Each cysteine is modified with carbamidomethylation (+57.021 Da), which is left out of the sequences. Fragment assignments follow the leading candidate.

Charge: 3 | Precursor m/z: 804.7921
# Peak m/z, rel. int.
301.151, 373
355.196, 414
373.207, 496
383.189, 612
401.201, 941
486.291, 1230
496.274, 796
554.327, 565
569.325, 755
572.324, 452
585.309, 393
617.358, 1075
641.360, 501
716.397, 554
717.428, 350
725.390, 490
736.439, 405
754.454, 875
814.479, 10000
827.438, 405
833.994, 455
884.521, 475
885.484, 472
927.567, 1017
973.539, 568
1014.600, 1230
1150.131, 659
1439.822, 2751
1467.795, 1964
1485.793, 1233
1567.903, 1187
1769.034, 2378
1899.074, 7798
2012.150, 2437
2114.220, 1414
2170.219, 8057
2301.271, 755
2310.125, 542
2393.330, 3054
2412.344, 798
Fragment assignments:
- 717.428: y(6)
- 814.479: y(7) +P
- 927.567: y(8) +L
- 1014.600: y(9) +S
- 1439.822: y(14)
- 1567.903: y(15) +K
- 833.994: y(16)^2+ +V
- 884.521: y(17)^2+ +T
- 1899.074: y(18) +M
- 2012.150: y(19) +I
- 2170.219: y(21) +GT
- 1150.131: y(22)^2+ +E
- 401.201: b(4)
- 973.539: b(9)
- 1485.793: b(15)
- 383.189: b(4)-H2O
- 496.274: b(5)-H2O
- 827.438: b(8)-H2O
- 1467.795: b(15)-H2O
- 373.207: a(4)
- 2412.344: parent
Candidate: LEGTIMTVKPGASLSLPVLNFPK
Probability: 0.99
Calculated monoisotopic mass: 2411.3498 Da
Cleavages seen: 12 of 22
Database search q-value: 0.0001
Precursor neutral mass: 2411.354 Da
Order not fixed by the main ion series: G3-T4, P10-L14, V18-K23

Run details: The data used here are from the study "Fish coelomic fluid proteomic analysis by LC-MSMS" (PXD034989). Proteins were cut into peptides with trypsin. Measured on timsTOF Pro.